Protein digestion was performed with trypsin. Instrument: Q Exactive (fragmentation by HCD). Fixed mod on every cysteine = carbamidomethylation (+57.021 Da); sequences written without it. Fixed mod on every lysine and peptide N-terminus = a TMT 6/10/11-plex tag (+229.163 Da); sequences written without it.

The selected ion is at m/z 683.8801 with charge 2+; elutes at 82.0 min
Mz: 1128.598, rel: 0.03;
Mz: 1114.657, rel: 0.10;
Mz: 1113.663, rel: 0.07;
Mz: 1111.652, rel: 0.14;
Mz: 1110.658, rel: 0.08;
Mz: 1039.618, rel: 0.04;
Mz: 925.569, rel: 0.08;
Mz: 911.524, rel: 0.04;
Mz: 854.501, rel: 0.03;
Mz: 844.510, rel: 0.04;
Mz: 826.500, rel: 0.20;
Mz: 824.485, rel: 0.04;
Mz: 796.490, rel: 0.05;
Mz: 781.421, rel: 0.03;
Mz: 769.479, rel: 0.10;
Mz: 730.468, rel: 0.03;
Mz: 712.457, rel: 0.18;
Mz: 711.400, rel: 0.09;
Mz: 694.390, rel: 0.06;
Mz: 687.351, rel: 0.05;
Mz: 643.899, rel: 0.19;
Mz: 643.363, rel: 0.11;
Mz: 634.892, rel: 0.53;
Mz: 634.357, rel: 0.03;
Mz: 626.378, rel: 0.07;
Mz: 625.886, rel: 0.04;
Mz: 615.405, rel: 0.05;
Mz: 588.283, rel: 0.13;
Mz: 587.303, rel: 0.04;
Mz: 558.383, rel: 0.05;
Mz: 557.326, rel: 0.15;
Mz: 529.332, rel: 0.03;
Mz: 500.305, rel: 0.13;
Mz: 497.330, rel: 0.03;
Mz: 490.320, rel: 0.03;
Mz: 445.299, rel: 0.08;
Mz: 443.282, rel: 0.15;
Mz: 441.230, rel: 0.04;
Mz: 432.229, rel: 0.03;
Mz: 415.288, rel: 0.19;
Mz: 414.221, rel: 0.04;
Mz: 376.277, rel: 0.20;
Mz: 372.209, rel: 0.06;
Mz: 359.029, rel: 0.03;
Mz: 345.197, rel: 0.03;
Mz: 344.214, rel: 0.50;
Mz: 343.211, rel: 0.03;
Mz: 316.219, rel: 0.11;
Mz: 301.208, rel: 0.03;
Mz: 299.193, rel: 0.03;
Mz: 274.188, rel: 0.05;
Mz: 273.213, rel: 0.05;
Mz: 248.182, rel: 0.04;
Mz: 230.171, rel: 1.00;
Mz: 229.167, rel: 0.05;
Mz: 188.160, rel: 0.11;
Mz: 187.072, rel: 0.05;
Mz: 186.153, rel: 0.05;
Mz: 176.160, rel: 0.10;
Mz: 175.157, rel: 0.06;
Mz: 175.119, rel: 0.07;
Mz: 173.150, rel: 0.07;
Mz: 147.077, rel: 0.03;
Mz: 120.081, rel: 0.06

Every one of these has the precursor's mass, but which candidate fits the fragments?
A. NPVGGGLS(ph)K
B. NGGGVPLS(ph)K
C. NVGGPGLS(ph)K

Which one? C, NVGGPGLS(ph)K. b and y ions that find a matching peak: 5 for A, 4 for B and 7 for C.

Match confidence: firm, 99%
Fragment annotation: 376.277: y1 | 344.214: b1 | 443.282: b2 | 500.305: b3 | 557.326: b4 | 711.400: b6 | 824.485: b7 | 445.299: y2-H3PO4 | 558.383: y3-H3PO4 | 615.405: y4-H3PO4 | 712.457: y5-H3PO4 | 769.479: y6-H3PO4 | 826.500: y7-H3PO4 | 925.569: y8-H3PO4 | 316.219: a1 | 415.288: a2 | 529.332: a4 | 796.490: a7 | 634.892: parent-H3PO4++ | 230.171: tag ion